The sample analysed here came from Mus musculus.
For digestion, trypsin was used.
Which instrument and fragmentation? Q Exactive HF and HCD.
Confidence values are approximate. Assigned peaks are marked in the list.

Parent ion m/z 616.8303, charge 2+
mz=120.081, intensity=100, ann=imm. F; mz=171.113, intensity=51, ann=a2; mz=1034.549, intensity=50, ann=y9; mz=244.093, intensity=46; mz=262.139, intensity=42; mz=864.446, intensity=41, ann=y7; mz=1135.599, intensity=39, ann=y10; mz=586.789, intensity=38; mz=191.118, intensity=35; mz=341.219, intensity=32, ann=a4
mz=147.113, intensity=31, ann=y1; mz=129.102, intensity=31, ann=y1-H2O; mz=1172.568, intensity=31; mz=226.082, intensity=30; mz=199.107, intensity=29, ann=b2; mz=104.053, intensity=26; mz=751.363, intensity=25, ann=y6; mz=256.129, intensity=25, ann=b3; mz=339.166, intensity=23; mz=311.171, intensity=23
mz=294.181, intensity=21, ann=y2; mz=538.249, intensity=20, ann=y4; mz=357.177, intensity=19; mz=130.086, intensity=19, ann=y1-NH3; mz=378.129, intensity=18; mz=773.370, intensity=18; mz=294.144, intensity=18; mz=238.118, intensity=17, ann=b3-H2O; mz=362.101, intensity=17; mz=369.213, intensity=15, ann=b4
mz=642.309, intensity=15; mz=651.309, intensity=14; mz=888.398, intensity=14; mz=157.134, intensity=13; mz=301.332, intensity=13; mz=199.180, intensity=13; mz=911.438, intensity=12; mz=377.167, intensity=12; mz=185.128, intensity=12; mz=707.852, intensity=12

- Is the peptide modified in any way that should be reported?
  Nope.

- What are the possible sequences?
  PTGILNVDEFK 99%

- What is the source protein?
  Neuron-specific calcium-binding protein hippocalcin (Hpca, P84075), residues 39 to 49.

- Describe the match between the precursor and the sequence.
  The m/z calculates to 616.8297, so the error is +1.0 ppm.

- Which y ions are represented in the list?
  y1, y2, y4, y6, y7, y9 and y10.

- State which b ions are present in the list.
  b2, b3 and b4.